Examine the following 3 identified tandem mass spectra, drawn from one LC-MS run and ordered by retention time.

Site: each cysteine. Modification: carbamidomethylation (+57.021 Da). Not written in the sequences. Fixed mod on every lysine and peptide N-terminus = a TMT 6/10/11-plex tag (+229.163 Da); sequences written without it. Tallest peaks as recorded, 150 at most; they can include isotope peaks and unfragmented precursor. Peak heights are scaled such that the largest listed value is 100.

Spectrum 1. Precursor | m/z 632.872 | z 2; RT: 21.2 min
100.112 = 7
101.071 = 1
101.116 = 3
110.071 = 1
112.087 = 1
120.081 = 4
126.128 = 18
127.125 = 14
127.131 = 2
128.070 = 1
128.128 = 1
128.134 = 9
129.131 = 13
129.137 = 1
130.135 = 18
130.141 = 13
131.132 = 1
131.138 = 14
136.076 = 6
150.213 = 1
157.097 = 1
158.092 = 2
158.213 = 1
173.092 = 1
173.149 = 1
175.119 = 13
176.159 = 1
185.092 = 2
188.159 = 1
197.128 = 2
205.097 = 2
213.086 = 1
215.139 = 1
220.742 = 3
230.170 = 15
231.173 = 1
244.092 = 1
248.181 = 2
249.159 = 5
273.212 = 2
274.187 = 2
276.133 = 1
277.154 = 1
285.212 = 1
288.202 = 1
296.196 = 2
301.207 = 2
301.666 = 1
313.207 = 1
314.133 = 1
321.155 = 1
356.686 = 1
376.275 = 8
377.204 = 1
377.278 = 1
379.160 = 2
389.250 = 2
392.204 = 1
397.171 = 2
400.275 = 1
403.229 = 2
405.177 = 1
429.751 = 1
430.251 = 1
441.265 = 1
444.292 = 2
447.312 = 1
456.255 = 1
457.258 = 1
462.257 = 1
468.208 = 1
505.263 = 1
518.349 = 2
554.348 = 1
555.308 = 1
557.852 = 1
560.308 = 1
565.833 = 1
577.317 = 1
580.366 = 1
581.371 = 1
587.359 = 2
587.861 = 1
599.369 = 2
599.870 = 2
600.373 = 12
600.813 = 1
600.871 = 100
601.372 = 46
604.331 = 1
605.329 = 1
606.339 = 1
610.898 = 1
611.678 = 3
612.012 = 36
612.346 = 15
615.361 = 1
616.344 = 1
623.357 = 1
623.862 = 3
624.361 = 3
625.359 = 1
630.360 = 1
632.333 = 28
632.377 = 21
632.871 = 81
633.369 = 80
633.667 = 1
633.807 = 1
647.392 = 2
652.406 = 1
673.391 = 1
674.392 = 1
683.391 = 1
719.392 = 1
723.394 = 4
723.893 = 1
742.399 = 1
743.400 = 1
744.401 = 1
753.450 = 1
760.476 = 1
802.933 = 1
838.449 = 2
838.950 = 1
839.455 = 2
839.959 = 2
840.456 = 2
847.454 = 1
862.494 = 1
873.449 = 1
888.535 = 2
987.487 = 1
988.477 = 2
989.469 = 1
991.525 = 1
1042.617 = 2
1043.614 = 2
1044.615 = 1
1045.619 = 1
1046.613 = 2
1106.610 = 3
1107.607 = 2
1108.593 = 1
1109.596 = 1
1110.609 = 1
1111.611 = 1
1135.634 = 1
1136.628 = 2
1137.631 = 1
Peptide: M(+15.99)GALEAAK 90%
Bonds covered: 6 of 7; Measured neutral mass: 1263.729 Da; Order taken from the database: G2-A3
Peak identities:
m/z 126.128: reporter ion
m/z 127.125: reporter ion
m/z 127.131: reporter ion
m/z 128.128: reporter ion
m/z 128.134: reporter ion
m/z 129.131: reporter ion
m/z 129.137: reporter ion
m/z 130.135: reporter ion
m/z 130.141: reporter ion
m/z 131.132: reporter ion
m/z 131.138: reporter ion
m/z 230.170: whole tag
m/z 231.173: whole tag M+1
m/z 376.275: y1
m/z 377.204: b1
m/z 377.278: y1 M+1
m/z 441.265: b3-CH4SO
m/z 447.312: y2
m/z 505.263: b3
m/z 518.349: y3
m/z 554.348: b4-CH4SO
m/z 600.871: p-CH4SO 2+
m/z 601.372: p-CH4SO 2+ M+1
m/z 623.862: p-H2O 2+
m/z 624.361: p-H2O 2+ M+1
m/z 630.360: y4-NH3
m/z 632.871: p 2+
m/z 633.369: p 2+ M+1
m/z 647.392: y4
m/z 683.391: b5-CH4SO
m/z 760.476: y5
m/z 888.535: y7

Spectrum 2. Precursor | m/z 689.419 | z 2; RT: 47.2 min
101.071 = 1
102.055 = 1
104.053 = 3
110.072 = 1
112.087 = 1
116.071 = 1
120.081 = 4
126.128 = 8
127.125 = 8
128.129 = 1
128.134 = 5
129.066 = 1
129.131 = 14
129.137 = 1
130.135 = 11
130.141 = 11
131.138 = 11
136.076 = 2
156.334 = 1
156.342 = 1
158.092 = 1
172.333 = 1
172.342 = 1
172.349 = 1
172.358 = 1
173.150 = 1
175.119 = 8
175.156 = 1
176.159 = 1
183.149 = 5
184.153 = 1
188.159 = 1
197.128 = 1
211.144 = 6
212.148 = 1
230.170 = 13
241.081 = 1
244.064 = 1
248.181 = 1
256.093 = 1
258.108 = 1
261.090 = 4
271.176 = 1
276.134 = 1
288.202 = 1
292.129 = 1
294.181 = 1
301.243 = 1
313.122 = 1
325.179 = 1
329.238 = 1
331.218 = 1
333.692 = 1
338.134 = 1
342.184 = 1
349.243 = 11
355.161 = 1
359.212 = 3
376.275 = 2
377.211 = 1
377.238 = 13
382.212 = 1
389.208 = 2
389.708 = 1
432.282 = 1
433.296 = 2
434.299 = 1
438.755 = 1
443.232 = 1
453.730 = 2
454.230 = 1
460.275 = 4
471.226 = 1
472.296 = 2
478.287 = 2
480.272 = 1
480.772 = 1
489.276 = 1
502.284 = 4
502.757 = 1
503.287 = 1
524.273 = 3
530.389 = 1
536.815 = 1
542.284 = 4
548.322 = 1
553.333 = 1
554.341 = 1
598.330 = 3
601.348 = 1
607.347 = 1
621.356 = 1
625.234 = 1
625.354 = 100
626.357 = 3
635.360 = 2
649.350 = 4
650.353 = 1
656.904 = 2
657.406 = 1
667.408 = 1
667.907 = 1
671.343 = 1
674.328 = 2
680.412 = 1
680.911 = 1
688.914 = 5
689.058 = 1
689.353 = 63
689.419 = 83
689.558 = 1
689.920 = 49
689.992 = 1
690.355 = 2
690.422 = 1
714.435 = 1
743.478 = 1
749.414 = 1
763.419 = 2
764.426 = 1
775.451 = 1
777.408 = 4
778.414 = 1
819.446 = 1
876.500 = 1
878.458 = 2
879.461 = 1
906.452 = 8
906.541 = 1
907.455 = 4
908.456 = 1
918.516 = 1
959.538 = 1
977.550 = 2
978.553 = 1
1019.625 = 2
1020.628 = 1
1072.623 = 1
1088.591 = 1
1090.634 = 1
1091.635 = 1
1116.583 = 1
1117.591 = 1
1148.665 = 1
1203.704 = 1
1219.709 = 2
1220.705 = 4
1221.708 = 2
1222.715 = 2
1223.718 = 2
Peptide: ELYQITLLR 90%
Bonds covered: 8 of 8; Measured neutral mass: 1376.823 Da; Order taken from the database: none
Peak identities:
m/z 101.071: immonium Q
m/z 102.055: immonium E
m/z 112.087: immonium R-NH3
m/z 126.128: reporter ion
m/z 127.125: reporter ion
m/z 128.129: reporter ion
m/z 128.134: reporter ion
m/z 129.131: reporter ion
m/z 129.137: reporter ion
m/z 130.135: reporter ion
m/z 130.141: reporter ion
m/z 131.138: reporter ion
m/z 136.076: immonium Y
m/z 158.092: y1-NH3
m/z 175.119: y1
m/z 230.170: whole tag
m/z 271.176: y2-NH3
m/z 288.202: y2
m/z 331.218: a1
m/z 359.212: b1
m/z 472.296: b2
m/z 635.360: b3
m/z 680.412: p-H2O 2+
m/z 680.911: p-H2O 2+ M+1
m/z 689.419: p 2+
m/z 689.920: p 2+ M+1
m/z 690.422: p 2+ M+2
m/z 743.478: y6
m/z 763.419: b4
m/z 764.426: b4 M+1
m/z 876.500: b5
m/z 906.541: y7
m/z 959.538: b6-H2O
m/z 977.550: b6
m/z 978.553: b6 M+1
m/z 1019.625: y8
m/z 1020.628: y8 M+1
m/z 1072.623: b7-H2O
m/z 1090.634: b7
m/z 1091.635: b7 M+1

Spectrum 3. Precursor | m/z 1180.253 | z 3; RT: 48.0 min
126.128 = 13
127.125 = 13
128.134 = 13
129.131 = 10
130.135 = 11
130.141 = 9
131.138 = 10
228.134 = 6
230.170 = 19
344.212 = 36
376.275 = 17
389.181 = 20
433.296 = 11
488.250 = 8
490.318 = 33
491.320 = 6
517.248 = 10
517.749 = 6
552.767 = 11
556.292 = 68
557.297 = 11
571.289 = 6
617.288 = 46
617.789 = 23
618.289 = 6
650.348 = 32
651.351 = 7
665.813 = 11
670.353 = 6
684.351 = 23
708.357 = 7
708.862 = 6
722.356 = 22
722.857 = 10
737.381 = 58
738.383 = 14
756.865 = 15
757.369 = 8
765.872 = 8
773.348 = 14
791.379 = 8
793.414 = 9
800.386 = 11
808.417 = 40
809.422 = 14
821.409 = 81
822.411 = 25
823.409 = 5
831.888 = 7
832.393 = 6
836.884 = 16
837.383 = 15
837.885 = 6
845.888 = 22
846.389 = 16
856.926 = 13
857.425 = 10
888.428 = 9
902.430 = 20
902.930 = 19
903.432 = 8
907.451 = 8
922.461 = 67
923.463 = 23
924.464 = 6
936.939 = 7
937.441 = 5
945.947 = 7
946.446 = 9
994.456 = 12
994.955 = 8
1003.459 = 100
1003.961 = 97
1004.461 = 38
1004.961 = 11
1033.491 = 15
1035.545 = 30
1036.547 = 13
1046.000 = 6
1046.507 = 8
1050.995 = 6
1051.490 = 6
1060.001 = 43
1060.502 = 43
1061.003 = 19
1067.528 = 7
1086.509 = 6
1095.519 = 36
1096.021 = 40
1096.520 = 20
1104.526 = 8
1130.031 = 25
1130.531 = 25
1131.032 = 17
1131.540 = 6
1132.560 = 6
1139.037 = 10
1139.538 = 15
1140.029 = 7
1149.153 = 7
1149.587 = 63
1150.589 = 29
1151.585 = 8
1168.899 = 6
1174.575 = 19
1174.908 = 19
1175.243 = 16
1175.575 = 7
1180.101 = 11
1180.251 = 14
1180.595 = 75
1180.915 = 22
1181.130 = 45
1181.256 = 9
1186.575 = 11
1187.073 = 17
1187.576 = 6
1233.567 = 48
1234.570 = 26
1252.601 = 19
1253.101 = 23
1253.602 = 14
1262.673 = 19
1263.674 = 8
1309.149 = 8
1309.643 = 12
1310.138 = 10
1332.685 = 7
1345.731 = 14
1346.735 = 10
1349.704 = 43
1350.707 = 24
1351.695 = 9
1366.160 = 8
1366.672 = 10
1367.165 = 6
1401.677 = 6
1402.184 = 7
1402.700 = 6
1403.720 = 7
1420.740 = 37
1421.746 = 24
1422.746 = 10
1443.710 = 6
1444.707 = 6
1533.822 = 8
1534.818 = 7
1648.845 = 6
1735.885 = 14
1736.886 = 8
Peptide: NPDQHPDAEPLSCISDIASLNLNASCGGK 99%
Bonds covered: 26 of 28; Species: Oceanidesulfovibrio marinus; Measured neutral mass: 3537.737 Da; Order taken from the database: P2-D3, P6-D7
Peak identities:
m/z 126.128: reporter ion
m/z 127.125: reporter ion
m/z 128.134: reporter ion
m/z 129.131: reporter ion
m/z 130.135: reporter ion
m/z 130.141: reporter ion
m/z 131.138: reporter ion
m/z 228.134: int(LN)
m/z 230.170: whole tag
m/z 344.212: b1
m/z 376.275: y1
m/z 433.296: y2
m/z 490.318: y3
m/z 491.320: y3 M+1
m/z 517.248: b7 2+
m/z 517.749: b7 2+ M+1
m/z 552.767: b8 2+
m/z 556.292: b3
m/z 557.297: b3 M+1
m/z 571.289: int(PLSCI)
m/z 617.288: b9 2+
m/z 617.789: b9 2+ M+1
m/z 618.289: b9 2+ M+2
m/z 650.348: y4
m/z 651.351: y4 M+1
m/z 665.813: b10 2+
m/z 684.351: b4
m/z 722.356: b11 2+
m/z 722.857: b11 2+ M+1
m/z 737.381: y5
m/z 738.383: y5 M+1
m/z 756.865: b12-H2O 2+
m/z 757.369: b12-H2O 2+ M+1
m/z 765.872: b12 2+
m/z 793.414: a5
m/z 808.417: y6
m/z 809.422: y6 M+1
m/z 821.409: b5
m/z 822.411: b5 M+1
m/z 823.409: b5 M+2
m/z 836.884: b13-H2O 2+
m/z 837.383: b13-H2O 2+ M+1
m/z 837.885: b13-H2O 2+ M+2
m/z 845.888: b13 2+
m/z 846.389: b13 2+ M+1
m/z 902.430: b14 2+
m/z 902.930: b14 2+ M+1
m/z 903.432: b14 2+ M+2
m/z 922.461: y7
m/z 923.463: y7 M+1
m/z 924.464: y7 M+2
m/z 936.939: b15-H2O 2+
m/z 937.441: b15-H2O 2+ M+1
m/z 945.947: b15 2+
m/z 946.446: b15 2+ M+1
m/z 994.456: b16-H2O 2+
m/z 994.955: b16-H2O 2+ M+1
m/z 1003.459: b16 2+
m/z 1003.961: b16 2+ M+1
m/z 1004.461: b16 2+ M+2
m/z 1004.961: b16 2+ M+3
m/z 1033.491: b7
m/z 1035.545: y8
m/z 1036.547: y8 M+1
m/z 1050.995: b17-H2O 2+
m/z 1051.490: b17-H2O 2+ M+1
m/z 1060.001: b17 2+
m/z 1060.502: b17 2+ M+1
m/z 1061.003: b17 2+ M+2
m/z 1086.509: b8-H2O
m/z 1095.519: b18 2+
m/z 1096.021: b18 2+ M+1
m/z 1096.520: b18 2+ M+2
m/z 1104.526: b8
m/z 1130.031: b19-H2O 2+
m/z 1130.531: b19-H2O 2+ M+1
m/z 1131.032: b19-H2O 2+ M+2
m/z 1131.540: b19-H2O 2+ M+3
m/z 1132.560: y9-NH3
m/z 1139.037: b19 2+
m/z 1139.538: b19 2+ M+1
m/z 1149.587: y9
m/z 1150.589: y9 M+1
m/z 1151.585: y9 M+2
m/z 1174.575: p-NH3 3+
m/z 1174.908: p-NH3 3+ M+1
m/z 1175.243: p-NH3 3+ M+2
m/z 1175.575: p-NH3 3+ M+3
m/z 1180.251: p 3+
m/z 1186.575: b20-H2O 2+
m/z 1187.073: b20-H2O 2+ M+1
m/z 1187.576: b20-H2O 2+ M+2
m/z 1233.567: b9
m/z 1234.570: b9 M+1
m/z 1252.601: b21 2+
m/z 1253.101: b21 2+ M+1
m/z 1253.602: b21 2+ M+2
m/z 1262.673: y10
m/z 1263.674: y10 M+1
m/z 1309.149: b22 2+
m/z 1309.643: b22 2+ M+1
m/z 1310.138: b22 2+ M+2
m/z 1332.685: y11-NH3
m/z 1349.704: y11
m/z 1350.707: y11 M+1
m/z 1366.160: b23 2+
m/z 1366.672: b23 2+ M+1
m/z 1367.165: b23 2+ M+2
m/z 1401.677: b24 2+
m/z 1402.184: b24 2+ M+1
m/z 1403.720: y12-NH3
m/z 1420.740: y12
m/z 1421.746: y12 M+1
m/z 1422.746: y12 M+2
m/z 1443.710: b11
m/z 1444.707: b11 M+1
m/z 1533.822: y13
m/z 1534.818: y13 M+1
m/z 1648.845: y14
m/z 1735.885: y15
m/z 1736.886: y15 M+1

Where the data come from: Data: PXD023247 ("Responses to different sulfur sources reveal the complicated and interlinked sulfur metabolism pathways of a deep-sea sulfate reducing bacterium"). The origin of the sample is Oceanidesulfovibrio marinus. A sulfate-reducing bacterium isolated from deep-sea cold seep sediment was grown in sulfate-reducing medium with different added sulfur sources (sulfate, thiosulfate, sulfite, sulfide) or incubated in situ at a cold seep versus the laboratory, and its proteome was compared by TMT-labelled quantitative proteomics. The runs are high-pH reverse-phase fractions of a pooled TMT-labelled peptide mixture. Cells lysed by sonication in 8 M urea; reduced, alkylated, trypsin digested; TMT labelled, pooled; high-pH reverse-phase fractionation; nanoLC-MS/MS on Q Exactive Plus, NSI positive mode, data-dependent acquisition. Sample details: run type: fraction series; strain: CS1; material: cells. Digestion enzyme: trypsin. The mass spectrometer used was Q Exactive Plus, with HCD as the fragmentation method.